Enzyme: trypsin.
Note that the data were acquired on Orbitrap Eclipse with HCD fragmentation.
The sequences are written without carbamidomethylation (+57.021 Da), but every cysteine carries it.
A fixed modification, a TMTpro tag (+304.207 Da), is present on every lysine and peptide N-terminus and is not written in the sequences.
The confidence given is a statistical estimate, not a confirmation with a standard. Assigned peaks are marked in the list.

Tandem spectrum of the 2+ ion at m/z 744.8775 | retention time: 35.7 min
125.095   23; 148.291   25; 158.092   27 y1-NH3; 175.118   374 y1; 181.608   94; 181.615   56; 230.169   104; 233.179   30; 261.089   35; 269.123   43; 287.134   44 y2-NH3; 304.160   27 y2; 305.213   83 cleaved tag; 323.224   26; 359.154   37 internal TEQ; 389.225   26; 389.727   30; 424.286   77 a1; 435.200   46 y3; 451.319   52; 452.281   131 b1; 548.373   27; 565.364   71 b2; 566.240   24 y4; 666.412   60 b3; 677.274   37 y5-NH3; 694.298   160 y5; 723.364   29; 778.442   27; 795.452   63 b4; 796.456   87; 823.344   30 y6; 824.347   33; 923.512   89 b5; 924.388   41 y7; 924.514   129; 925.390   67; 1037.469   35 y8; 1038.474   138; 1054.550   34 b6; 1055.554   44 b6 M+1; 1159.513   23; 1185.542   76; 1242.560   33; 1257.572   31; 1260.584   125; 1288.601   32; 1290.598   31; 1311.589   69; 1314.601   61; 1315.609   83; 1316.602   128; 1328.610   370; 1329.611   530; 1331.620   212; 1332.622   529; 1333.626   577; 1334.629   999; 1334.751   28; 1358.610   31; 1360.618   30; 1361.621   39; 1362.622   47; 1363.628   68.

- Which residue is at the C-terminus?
  Residue: arginine (R).

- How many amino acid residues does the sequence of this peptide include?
  9 residues long.

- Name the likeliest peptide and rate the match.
  FLTEQMMER (near certain, 99%)

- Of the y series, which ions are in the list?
  y1, y2, y3, y4, y5, y6, y7 and y8.

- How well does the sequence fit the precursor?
  Against the calculated m/z of 744.8791, the error is -2.2 ppm.

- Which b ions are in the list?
  b1, b2, b3, b4, b5 and b6.

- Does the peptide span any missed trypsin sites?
  Zero missed sites.